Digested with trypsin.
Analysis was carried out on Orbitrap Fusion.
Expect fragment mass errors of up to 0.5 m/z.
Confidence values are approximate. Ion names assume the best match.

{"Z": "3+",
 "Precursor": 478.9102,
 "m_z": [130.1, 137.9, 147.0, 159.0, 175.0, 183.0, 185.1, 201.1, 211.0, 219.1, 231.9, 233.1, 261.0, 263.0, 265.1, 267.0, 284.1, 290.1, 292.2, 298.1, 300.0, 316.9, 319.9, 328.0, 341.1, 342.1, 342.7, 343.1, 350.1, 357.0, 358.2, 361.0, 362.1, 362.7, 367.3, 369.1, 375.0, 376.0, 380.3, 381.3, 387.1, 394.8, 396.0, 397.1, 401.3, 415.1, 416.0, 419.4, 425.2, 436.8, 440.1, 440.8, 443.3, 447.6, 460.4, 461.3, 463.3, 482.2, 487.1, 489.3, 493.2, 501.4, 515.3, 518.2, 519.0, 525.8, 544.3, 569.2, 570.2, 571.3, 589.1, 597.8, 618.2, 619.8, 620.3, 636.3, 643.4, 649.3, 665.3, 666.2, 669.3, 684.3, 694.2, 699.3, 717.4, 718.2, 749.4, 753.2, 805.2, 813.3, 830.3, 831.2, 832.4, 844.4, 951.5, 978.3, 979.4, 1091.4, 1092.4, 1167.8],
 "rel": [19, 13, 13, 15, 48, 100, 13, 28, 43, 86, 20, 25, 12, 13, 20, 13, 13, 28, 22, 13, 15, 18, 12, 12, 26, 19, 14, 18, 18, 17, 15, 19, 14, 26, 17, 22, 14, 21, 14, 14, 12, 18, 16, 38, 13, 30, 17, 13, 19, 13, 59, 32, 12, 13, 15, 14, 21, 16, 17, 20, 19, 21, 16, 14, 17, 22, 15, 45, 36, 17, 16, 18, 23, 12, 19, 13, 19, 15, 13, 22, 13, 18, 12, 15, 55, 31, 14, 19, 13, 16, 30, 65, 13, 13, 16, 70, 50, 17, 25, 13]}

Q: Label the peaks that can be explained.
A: 175.0 -> y1; 219.1 -> a2; 342.7 -> y6++; 369.1 -> y3; 397.1 -> y10+++; 440.1 -> y4; 569.2 -> y5; 684.3 -> y6; 831.2 -> y7; 978.3 -> y8; 979.4 -> y8 isotope; 1091.4 -> y9

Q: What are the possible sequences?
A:
1. FVPIFFDEAGHR, probability 99%

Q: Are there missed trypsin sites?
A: There are none.